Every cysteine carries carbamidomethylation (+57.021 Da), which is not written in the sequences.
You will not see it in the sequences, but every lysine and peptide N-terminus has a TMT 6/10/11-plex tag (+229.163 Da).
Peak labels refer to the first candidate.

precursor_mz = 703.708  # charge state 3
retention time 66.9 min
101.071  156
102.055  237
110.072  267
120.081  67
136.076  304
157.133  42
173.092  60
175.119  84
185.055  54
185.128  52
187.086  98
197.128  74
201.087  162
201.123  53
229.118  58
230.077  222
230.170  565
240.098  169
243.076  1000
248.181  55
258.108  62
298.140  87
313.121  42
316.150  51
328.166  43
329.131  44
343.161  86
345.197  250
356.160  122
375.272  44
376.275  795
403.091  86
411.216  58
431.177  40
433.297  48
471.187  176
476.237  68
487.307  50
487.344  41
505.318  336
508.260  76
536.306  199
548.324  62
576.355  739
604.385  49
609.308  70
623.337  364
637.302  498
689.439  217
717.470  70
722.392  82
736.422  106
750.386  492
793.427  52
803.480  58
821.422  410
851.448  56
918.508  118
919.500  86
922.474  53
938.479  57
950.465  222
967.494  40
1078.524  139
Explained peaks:
y1: 376.275
y2: 505.318
y3: 576.355
y4: 689.439
y5: 803.480
y6: 918.508
b1: 345.197
b2: 508.260
b3: 637.302
b4: 750.386
b5: 821.422
b6: 950.465
b7: 1078.524
y2-H2O: 487.307
a3: 609.308
a4: 722.392
a5: 793.427
a6: 922.474
internal LA-CO: 157.133
internal AE-CO: 173.092
internal LA: 185.128
internal AE: 201.087
internal LD-CO: 201.123
internal LD: 229.118
internal DN: 230.077
internal EQ-H2O: 240.098
internal EQ: 258.108
internal LDN: 343.161
imm Q: 101.071
imm E: 102.055
imm Y: 136.076
whole tag: 230.170
Interpretation: DYELAEQLDNIAEK
Confidence: 0.99
Alternatives: nothing close
Modifications: only the fixed ones; Calculated monoisotopic mass: 2108.1043 Da; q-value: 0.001; Observed mass: 2108.102 Da; Peptide ends: one end was not made by the enzyme

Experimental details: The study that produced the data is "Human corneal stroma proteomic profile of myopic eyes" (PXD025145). Species sampled: Homo sapiens. Sample conditions: run type: fraction series; material: corneal stroma tissue (surgical lenticule); clinical group: myopia; tmt channels: low myopia (3 pools) and high myopia (3 pools); fraction: fraction 2. The proteins had been digested by trypsin. Mass spectrometer: Q Exactive. Fragmentation method: HCD.